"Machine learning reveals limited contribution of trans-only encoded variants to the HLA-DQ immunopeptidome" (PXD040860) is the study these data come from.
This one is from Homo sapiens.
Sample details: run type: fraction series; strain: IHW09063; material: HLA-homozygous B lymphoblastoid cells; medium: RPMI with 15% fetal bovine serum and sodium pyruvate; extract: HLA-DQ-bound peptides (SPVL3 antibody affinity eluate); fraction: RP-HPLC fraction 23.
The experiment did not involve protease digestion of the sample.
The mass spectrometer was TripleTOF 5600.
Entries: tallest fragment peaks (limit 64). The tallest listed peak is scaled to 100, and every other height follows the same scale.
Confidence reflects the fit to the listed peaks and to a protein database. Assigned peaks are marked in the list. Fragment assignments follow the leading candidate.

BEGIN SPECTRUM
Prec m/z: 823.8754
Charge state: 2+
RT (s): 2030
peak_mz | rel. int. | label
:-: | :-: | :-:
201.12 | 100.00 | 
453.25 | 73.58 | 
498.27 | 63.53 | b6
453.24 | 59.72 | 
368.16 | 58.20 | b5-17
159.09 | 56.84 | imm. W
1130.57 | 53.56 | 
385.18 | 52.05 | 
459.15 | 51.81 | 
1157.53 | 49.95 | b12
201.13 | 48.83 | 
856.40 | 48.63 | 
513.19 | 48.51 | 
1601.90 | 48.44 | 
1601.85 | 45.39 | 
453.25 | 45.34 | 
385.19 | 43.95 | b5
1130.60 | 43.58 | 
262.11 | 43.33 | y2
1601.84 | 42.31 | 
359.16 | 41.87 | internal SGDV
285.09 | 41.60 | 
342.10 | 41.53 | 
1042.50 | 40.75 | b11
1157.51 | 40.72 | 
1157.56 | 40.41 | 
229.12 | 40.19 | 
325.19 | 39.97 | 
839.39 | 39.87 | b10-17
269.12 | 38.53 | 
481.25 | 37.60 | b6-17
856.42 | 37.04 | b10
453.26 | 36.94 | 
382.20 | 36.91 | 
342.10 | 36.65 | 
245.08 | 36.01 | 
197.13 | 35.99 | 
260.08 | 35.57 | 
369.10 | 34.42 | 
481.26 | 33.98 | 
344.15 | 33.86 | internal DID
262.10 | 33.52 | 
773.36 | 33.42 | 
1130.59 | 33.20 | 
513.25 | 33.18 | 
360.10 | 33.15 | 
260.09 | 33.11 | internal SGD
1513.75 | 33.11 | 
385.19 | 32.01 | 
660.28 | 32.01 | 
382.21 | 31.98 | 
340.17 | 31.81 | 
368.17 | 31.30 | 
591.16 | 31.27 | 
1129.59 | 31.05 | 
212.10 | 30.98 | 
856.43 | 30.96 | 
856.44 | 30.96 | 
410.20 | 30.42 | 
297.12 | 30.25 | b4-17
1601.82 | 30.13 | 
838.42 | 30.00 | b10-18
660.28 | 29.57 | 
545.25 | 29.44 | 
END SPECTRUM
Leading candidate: GAANALSGDVWDIDNE
Confidence: fairly confident
Calculated monoisotopic mass: 1645.7220 Da
Precursor error: +8.7 ppm
Share of listed intensity explained: 25%
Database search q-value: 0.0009
Protein: Transferrin receptor protein 1 (TFRC, P02786)
Protein positions: 744-759
Taxon: Homo sapiens
Neutral mass: 1645.736 Da
Order taken from the database: G1-A5, S7-V10, I13-D14, N15-E16